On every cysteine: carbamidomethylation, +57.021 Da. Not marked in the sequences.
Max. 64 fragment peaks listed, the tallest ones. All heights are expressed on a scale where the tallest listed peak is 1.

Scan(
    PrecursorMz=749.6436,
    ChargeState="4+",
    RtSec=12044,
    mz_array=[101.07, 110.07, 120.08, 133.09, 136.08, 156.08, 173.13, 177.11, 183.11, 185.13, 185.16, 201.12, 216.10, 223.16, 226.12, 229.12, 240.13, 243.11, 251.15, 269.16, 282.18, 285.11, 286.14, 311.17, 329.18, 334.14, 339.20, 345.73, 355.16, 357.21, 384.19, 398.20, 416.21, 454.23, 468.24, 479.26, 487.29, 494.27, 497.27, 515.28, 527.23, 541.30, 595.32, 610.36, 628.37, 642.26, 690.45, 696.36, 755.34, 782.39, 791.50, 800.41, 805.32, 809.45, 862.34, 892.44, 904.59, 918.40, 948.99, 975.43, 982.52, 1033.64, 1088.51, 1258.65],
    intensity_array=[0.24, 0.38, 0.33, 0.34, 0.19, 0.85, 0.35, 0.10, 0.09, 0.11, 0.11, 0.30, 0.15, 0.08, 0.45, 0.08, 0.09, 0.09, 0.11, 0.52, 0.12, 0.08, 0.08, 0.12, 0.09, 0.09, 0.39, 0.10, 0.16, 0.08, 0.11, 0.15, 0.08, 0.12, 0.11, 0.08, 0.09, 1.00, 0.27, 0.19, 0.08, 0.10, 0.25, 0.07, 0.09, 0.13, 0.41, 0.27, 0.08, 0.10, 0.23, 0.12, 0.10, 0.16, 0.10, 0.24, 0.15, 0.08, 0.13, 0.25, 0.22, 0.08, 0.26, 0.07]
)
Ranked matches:
1. LSQSVIDGVTVLGGQFHDYGLLTTPQLH: confident
Molecular formula: C135H211N35O42
Monoisotopic mass: 2994.5451 Da
Precursor error: +0.1 ppm
Cleavages seen: 14 of 27
Protein match: Phosphoacetylglucosamine mutase (PGM3, O95394)
Taxon: Homo sapiens
Measured neutral mass: 2994.545 Da
Assignments: 156.08 y1, 269.16 y2, 494.27 y4, 595.32 y5, 696.36 y6, 809.45 y7, 892.44 y16++, 948.99 y17++, 201.12 b2, 329.18 b3, 416.21 b4, 515.28 b5, 628.37 b6, 800.41 b8, 251.15 y2-H2O, 183.11 b2-H2O, 311.17 b3-H2O, 398.20 b4-H2O, 497.27 b5-H2O, 610.36 b6-H2O, 982.52 b10-H2O, 173.13 a2, 487.29 a5, 216.10 int. SQ, 226.12 int. PQ, 229.12 int. ID, 243.11 int. GGQ, 286.14 int. IDG, 339.20 int. PQL, 357.21 int. GVTV, 101.07 Imm-Q, 110.07 Imm-H, 120.08 Imm-F, 136.08 Imm-Y

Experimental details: The sample under study is from Homo sapiens. Method used for fragmentation: HCD.